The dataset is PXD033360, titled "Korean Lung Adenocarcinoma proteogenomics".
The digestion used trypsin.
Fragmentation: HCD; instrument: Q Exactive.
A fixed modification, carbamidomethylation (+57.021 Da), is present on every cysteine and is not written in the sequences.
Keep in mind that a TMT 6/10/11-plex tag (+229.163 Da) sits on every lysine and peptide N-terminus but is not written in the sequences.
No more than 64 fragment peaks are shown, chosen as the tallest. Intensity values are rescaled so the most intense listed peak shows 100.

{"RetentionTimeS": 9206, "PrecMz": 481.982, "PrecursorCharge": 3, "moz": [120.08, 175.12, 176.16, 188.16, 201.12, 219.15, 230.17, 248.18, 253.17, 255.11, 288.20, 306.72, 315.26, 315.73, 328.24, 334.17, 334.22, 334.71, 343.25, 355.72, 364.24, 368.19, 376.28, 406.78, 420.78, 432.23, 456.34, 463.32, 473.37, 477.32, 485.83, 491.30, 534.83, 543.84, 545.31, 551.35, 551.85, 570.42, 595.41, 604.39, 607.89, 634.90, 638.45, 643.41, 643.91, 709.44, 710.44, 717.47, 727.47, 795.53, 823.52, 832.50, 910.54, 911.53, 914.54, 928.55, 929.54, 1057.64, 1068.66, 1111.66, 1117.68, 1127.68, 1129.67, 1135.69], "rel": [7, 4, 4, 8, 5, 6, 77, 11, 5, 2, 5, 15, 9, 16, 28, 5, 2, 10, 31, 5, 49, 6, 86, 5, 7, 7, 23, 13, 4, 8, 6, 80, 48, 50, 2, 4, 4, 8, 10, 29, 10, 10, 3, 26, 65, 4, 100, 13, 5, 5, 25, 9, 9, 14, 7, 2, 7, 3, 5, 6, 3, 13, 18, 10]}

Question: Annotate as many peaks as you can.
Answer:
376.28	y1 +K
491.30	y2 +D
604.39	y3 +I
717.47	y4 +L
832.50	y5 +D
551.35	y7++ +LR
343.25	b1 +L
456.34	b2 +L
306.72	b3++ +R
727.47	b4 +D
364.24	b4++
420.78	b5++ +L
477.32	b6++ +I
1068.66	b7 +D
534.83	b7++
595.41	b3-NH3
710.44	b4-NH3
355.72	b4-NH3++
823.52	b5-NH3
315.26	a1
230.17	cleaved tag
551.85	y7++ 13C

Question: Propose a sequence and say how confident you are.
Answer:
#1 LLRDLIDK (prob. 0.99)